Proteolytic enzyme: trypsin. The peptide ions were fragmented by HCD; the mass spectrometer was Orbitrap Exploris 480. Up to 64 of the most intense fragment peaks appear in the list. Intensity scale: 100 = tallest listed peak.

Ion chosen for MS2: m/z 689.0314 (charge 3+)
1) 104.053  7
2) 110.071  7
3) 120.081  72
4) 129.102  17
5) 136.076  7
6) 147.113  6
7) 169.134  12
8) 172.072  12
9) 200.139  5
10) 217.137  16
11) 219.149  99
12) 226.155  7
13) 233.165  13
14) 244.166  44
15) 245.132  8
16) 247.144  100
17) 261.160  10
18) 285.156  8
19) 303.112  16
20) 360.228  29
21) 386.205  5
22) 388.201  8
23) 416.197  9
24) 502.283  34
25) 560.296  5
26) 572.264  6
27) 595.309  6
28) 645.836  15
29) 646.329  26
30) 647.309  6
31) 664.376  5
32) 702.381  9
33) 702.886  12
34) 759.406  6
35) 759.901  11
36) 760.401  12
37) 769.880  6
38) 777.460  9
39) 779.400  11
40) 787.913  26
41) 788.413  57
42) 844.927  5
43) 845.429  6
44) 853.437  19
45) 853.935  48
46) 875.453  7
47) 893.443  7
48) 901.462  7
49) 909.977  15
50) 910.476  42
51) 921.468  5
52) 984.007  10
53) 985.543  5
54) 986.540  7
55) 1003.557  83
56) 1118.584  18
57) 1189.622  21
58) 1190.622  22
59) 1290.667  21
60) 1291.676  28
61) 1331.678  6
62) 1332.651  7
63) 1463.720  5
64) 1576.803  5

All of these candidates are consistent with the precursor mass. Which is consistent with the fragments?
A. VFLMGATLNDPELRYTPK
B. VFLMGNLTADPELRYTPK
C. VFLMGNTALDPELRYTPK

(B)
b and y ion matches: 14 for A, 18 for B and 15 for C.

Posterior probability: 99%
Fragment annotation: [(104.053, "immonium M"), (120.081, "immonium F"), (129.102, "y1-18"), (136.076, "immonium Y"), (147.113, "y1"), (172.072, "internal-GN"), (217.137, "internal-LM-28"), (219.149, "a2"), (226.155, "y2-18"), (233.165, "internal-FL-28"), (244.166, "y2"), (245.132, "internal-LM"), (247.144, "b2"), (261.160, "internal-FL"), (285.156, "internal-GNL"), (303.112, "internal-MGN"), (360.228, "b3"), (386.205, "internal-GNLT"), (416.197, "internal-LMGN"), (502.283, "y8^2+"), (595.309, "y10^2+"), (645.836, "y11^2+"), (664.376, "y5"), (702.381, "y12^2+"), (702.886, "y12^2+ 13C"), (759.406, "y13^2+"), (759.901, "y13^2+ 13C"), (760.401, "internal-PELRYT"), (777.460, "y6"), (787.913, "y14^2+"), (844.927, "y15-17^2+"), (845.429, "y15-17^2+ 13C"), (853.437, "y15^2+"), (901.462, "y16-17^2+"), (909.977, "y16^2+"), (985.543, "y8-18"), (986.540, "y8-17"), (1003.557, "y8"), (1118.584, "y9"), (1189.622, "y10"), (1190.622, "y10 13C"), (1290.667, "y11"), (1291.676, "y11 13C")]